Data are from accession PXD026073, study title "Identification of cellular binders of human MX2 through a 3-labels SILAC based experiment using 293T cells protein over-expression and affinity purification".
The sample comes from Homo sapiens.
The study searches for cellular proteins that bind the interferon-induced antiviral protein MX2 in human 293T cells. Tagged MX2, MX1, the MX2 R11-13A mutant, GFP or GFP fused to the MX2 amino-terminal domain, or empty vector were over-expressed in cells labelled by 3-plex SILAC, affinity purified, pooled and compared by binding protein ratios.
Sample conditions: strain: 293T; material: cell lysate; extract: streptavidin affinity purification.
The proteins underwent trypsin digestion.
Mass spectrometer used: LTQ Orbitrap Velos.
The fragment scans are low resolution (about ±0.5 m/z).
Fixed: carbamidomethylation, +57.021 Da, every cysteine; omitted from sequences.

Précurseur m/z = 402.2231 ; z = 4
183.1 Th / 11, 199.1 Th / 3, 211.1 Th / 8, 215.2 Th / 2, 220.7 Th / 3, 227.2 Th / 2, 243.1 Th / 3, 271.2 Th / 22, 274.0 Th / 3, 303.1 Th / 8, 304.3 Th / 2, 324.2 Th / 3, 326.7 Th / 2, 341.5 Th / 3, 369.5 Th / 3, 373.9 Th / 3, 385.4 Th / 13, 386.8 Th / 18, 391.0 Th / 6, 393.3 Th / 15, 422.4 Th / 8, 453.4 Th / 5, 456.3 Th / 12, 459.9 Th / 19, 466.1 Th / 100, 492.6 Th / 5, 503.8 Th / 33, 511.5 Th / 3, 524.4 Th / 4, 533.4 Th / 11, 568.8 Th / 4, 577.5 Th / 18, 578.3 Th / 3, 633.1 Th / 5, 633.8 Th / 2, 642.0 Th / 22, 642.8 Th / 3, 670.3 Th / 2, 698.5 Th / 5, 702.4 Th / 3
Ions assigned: 303.1 [y2]; 271.2 [y4++]; 670.3 [y5]; 456.3 [y7++]; 577.5 [y9++]; 385.4 [y9+++]; 642.0 [y10++]; 698.5 [y11++]; 466.1 [y11+++]; 503.8 [y12+++]; 211.1 [b2]; 324.2 [b3]; 453.4 [b4]; 533.4 [b9++]; 459.9 [b8-H2O++]; 183.1 [a2]; 422.4 [y10-H2O+++ or y3-H2O]
Likeliest peptide: PLLENQIKETHQR (high)
Theoretical neutral mass: 1604.8635 Da
Precursor mass error: -0.1 ppm
Cleavages seen: 8 of 12
Protein match: Interferon-induced GTP-binding protein Mx1 (MX1, P20591)
Protein positions: 340-352
Taxon: Homo sapiens
Specificity: one end was not made by the enzyme
Stretches of unproven order: N5-Q6, I7-K8, T10-H11, Q12-R13